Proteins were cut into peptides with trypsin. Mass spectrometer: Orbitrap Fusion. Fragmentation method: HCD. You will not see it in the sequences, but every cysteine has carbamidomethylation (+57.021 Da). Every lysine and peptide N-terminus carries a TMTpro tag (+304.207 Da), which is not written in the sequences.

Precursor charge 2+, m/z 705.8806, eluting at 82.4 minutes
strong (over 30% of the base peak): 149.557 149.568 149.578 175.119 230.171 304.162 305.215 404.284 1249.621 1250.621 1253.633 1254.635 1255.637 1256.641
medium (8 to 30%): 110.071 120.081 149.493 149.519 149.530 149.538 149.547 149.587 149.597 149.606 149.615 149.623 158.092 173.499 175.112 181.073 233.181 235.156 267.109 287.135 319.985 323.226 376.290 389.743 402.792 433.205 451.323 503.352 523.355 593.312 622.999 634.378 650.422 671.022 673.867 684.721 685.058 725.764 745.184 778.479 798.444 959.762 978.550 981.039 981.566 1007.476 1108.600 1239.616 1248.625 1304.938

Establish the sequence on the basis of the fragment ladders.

The 2+ precursor ion, m/z 705.8806, has neutral mass 1409.747 Da.

With water plus a proton (19.018) as the starting point, the y ladder from the C-terminus reads:
y1 175.119: +156.101 = R
y2 304.162: +129.043 = E
y3 433.205: +129.043 = E
y 1007.476: +574.271 = residues left unassigned
MH+ - last y ion: 403.28 = V with the terminal +304.21

b ladder (N-terminus first), start = proton (1.007):
b1 404.284: +403.277 = V with the terminal +304.21
b2 503.352: +99.068 = V
b3 650.422: +147.070 = F
b4 778.479: +128.057 = Q
b6 978.550: +200.071 = a gap that could be A + E
Remaining mass between the last b ion and MH+ - H2O: 414.19 = residues left unassigned

From these steps alone: VVFQ[gap 200.071]EER.

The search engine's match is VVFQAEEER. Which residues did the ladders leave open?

The gap of 200.071 is AE, calculated 200.080.
Peptide mass: 1409.748 Da (calculated).

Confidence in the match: confident
Annotated peaks: y1 175.119 | y2 304.162 | y3 433.205 | y8 1007.476 | b1 404.284 | b2 503.352 | b3 650.422 | b4 778.479 | b6 978.550 | y1-NH3 158.092 | y2-NH3 287.135 | a1 376.290 | Imm-F 120.081 | cleaved tag 305.215